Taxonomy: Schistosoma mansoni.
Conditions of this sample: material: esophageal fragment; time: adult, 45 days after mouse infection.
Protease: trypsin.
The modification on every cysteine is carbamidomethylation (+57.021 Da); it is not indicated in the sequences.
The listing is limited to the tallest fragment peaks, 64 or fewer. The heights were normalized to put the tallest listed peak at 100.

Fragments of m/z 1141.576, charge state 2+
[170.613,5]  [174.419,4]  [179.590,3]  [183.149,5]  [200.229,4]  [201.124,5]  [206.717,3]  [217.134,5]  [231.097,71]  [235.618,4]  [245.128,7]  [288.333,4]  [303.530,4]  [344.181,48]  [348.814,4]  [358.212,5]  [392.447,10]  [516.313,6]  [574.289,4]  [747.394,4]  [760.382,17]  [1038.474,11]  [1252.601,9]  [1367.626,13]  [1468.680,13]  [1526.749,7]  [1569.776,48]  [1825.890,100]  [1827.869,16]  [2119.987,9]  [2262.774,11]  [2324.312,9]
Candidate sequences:
#1 TELIPFLTDTIYDEDEVLR 0.99
Elemental formula: C103H160N22O36
Monoisotopic mass: 2281.1366 Da
Backbone bonds with an ion: 9 of 18
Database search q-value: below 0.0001
Protein match: Serine/threonine protein phosphatase 2a regulatory subunit A, putative (G4LUR0)
Location: 49-67
Precursor neutral mass: 2281.137 Da
Order not shown by the fragments: T1-E2, P5-L7, T10-I11, Y12-D13, E14-D15, E16-R19
Identified fragments: 1825.890 -> y(15)+; 231.097 -> b(2)+; 344.181 -> b(3)+; 760.382 -> y(6)+; 1468.680 -> y(12)+; 1367.626 -> y(11)+; 1038.474 -> y(8)+; 1252.601 -> y(10)+; 245.128 -> int PF; 516.313 -> y(4)+; 217.134 -> int PF-CO; 358.212 -> int IPF; 574.289 -> int PFLTD